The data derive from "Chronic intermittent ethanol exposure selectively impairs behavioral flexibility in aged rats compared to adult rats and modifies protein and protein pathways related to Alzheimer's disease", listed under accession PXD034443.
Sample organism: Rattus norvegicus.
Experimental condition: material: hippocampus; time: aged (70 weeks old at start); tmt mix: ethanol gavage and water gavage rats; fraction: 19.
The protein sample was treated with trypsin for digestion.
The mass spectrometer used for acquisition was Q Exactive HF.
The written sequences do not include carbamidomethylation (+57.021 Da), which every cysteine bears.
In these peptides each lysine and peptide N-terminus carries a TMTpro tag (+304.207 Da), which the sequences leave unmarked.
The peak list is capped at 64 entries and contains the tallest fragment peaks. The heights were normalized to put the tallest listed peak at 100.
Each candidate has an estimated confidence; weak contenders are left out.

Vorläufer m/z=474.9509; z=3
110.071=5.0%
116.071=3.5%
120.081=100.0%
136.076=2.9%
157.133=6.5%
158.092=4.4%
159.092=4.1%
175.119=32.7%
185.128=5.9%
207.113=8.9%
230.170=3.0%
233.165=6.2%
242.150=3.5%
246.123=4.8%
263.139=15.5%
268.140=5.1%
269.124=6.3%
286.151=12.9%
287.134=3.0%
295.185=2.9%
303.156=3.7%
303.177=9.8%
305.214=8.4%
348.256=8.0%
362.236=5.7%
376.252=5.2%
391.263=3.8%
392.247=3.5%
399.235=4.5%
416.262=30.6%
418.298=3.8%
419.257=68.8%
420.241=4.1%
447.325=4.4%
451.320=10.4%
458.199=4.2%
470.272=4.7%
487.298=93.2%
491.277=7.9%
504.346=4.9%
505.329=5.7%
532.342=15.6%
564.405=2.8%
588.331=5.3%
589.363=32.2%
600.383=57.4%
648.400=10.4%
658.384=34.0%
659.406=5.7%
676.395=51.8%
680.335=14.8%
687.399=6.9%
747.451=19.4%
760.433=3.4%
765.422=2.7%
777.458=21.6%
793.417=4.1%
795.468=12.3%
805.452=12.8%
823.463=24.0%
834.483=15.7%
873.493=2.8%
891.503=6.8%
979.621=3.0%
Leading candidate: NLGSFLALQR, 0.99
Elemental formula: C58[13C]7H108N16[15N]2O17
Monoisotopic mass: 1421.8315 Da
Mass error: -0.5 ppm
Explained intensity: 77%
Bonds covered: 9 of 9
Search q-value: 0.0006
Source protein: Adhesion G protein-coupled receptor B1 (Adgrb1, C0HL12)
Protein positions: 830-839
Species: Rattus norvegicus
Order taken from the database: none
Peak assignments: 120.081: Imm-F, 487.298: y4, 419.257: b1, 600.383: y5, 676.395: b4, 658.384: b4-18, 175.119: y1, 589.363: b3, 416.262: y3, 823.463: b5, 747.451: y6, 834.483: y7, 532.342: b2, 286.151: y2-17, 805.452: b5-18, 795.468: a5, 648.400: a4, 303.177: y2, 305.214: cleaved tag, 891.503: y8, 157.133: int. LA-28, 185.128: int. LA, 504.346: a2, 470.272: y4-17, 399.235: y3-17, 158.092: y1-17, 391.263: a1, 242.150: int. LQ, 873.493: y8-18